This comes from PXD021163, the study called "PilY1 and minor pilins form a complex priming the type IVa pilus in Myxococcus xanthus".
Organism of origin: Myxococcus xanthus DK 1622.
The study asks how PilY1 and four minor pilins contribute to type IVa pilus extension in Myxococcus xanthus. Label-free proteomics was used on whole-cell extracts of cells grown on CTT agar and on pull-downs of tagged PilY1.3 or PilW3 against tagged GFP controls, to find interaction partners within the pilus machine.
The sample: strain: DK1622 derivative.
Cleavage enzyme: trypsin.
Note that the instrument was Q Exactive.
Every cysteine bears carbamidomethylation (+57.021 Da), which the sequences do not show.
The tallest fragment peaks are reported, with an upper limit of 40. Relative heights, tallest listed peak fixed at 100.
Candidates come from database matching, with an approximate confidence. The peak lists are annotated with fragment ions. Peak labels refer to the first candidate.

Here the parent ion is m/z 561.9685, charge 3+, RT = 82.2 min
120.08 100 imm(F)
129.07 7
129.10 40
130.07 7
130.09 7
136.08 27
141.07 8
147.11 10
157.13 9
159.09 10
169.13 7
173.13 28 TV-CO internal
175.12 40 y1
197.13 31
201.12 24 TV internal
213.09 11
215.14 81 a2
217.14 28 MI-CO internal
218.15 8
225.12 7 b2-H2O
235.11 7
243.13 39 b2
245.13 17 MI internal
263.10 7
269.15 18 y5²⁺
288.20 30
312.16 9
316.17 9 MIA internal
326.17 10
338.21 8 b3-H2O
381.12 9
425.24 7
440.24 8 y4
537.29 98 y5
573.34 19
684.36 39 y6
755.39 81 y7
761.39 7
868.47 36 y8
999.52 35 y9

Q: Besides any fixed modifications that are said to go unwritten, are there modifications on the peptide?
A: Nope.

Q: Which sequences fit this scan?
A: EILETVMIAFPGHAR
Chance of being right: 0.99

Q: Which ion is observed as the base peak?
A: The identity of the m/z 120.08 peak is imm(F): the immonium ion of phenylalanine.

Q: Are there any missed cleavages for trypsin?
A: Missed cleavages: none.